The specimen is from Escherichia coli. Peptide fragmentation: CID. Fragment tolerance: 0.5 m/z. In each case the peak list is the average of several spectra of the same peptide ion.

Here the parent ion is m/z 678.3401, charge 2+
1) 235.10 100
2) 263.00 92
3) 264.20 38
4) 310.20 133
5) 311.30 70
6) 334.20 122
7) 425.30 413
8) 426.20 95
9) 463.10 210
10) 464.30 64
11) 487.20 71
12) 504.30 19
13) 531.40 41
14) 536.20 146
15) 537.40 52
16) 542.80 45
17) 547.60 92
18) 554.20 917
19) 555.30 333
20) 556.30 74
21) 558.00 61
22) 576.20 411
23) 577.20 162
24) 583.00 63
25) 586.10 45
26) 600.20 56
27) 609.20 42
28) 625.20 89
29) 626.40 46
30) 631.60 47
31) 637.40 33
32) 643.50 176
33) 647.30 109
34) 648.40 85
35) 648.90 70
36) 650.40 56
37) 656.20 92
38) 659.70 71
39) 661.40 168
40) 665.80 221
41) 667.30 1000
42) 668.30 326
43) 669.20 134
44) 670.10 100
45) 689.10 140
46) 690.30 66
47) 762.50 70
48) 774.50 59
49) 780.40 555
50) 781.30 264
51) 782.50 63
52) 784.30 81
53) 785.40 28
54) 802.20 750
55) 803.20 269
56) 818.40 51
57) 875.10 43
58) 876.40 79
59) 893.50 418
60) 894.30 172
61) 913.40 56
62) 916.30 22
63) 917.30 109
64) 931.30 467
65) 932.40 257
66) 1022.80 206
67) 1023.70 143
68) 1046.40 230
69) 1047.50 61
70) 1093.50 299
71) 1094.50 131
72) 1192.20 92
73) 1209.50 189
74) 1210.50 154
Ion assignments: 667.30 [y5], 554.20 [y4], 780.40 [y6], 931.30 [b8], 893.50 [y7], 425.30 [y3], 576.20 [b5], 555.30 [y4 iso1], 668.30 [y5 iso1], 1093.50 [y9], 781.30 [y6 iso1], 932.40 [b8 iso1], 1046.40 [b9], 463.10 [b4], 1209.50 [b10], 577.20 [b5 iso1], 1210.50 [b10 iso1], 536.20 [y4-H2O], 310.20 [y2], 1094.50 [y9 iso1], 334.20 [b3 or y5^2+], 235.10 [a2], 426.20 [y3 iso1], 263.00 [b2], 784.30 [b7-H2O], 876.40 [y7-NH3], 464.30 [b4 iso1], 1047.50 [b9 iso1], 913.40 [b8-H2O], 785.40 [b7-H2O iso1]
Suggested sequence: DFAELLLEDYK
Posterior probability: 0.99
Alternatives: none in contention
Modifications: none | Calculated mass: 1354.6656 Da | Matched intensity: 63% | Backbone bonds with an ion: 8 of 10 | Residues the ladder does not order: D1-F2, A3-E4